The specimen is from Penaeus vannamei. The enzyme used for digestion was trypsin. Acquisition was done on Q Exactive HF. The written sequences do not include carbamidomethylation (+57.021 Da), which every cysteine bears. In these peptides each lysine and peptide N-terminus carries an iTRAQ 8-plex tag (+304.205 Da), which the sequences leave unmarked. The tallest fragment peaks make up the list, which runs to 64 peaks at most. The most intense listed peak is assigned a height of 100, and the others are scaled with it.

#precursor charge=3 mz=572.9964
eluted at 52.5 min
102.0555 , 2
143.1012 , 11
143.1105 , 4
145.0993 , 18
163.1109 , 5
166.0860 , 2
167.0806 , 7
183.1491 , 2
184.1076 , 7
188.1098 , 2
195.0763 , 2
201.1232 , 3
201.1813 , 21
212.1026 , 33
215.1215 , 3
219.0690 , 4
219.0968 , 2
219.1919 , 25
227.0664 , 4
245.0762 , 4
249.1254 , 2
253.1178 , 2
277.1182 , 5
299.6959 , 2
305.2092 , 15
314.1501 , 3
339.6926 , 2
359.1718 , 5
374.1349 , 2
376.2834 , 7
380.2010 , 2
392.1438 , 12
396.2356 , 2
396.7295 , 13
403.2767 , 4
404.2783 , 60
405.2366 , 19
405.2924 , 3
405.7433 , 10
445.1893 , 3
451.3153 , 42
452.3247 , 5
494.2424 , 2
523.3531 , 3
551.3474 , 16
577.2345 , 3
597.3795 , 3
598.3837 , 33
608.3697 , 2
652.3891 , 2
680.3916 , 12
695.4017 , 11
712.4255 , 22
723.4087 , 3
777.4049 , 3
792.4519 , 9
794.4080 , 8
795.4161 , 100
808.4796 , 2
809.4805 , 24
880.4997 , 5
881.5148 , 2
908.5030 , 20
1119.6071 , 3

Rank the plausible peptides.
- VFEDLPNFK, probability 99%

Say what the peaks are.
102.0555 (immonium E), 184.1076 (int. PN-CO), 212.1026 (int. PN), 227.0664 (int. ED-H2O), 245.0762 (int. ED), 277.1182 (int. FE), 299.6959 (y2++), 305.2092 (whole tag), 359.1718 (int. PNF), 374.1349 (int. FED-H2O), 376.2834 (a1), 392.1438 (int. FED), 396.7295 (y4-NH3++), 404.2783 (b1), 451.3153 (y1), 523.3531 (a2), 551.3474 (b2), 598.3837 (y2), 652.3891 (a3), 680.3916 (b3), 695.4017 (y3-NH3), 712.4255 (y3), 777.4049 (b4-H2O), 792.4519 (y4-NH3), 795.4161 (b4), 809.4805 (y4), 880.4997 (a5), 908.5030 (b5), 1119.6071 (b7)

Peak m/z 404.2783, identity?
The ion at m/z 404.2783 is b1, corresponding to the first residue (V), charge 1+.

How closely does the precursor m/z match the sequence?
From the calculated m/z, 572.9975, an error of -2.0 ppm follows.

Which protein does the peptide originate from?
Hemocyanin V4 (A0A0G2YAK1), residues 654 to 662 (not unique: other genes encoding it, 9).

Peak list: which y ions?
y1, y2, y3 and y4.